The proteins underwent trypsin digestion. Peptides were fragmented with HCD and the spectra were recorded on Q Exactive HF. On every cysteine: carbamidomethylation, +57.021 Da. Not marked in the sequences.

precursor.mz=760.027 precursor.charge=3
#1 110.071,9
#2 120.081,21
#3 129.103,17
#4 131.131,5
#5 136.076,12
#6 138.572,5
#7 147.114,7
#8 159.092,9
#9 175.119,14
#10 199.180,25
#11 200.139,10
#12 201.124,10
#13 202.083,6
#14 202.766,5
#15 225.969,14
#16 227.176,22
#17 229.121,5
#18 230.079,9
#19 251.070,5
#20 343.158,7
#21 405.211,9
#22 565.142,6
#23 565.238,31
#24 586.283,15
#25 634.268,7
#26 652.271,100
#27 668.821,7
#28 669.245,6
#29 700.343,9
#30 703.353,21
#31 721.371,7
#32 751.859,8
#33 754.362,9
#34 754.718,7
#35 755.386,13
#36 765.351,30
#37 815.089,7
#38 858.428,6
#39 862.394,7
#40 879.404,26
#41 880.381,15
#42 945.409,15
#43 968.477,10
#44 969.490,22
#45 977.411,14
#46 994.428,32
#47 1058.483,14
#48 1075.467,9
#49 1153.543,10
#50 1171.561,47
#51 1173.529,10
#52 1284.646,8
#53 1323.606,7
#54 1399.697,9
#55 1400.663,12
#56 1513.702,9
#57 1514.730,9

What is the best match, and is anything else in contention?
LLLYHDVDSDLDNLSCTER
How sure: 0.99

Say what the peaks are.
Imm-H (110.071) | Imm-Y (136.076) | y1 (175.119) | a2 (199.180) | internal LS (201.124) | internal DN-CO (202.083) | b2 (227.176) | internal DN (230.079) | y3 (405.211) | y4 (565.238) | b10++ (586.283) | y5-H2O (634.268) | y5 (652.271) | b12++ (700.343) | prec-NH3+++ (754.362) | y6 (765.351) | y7 (879.404) | b8 (969.490) | y8-NH3 (977.411) | y8 (994.428) | b10-H2O (1153.543) | b10 (1171.561) | b11 (1284.646) | b12 (1399.697) | b13 (1513.702)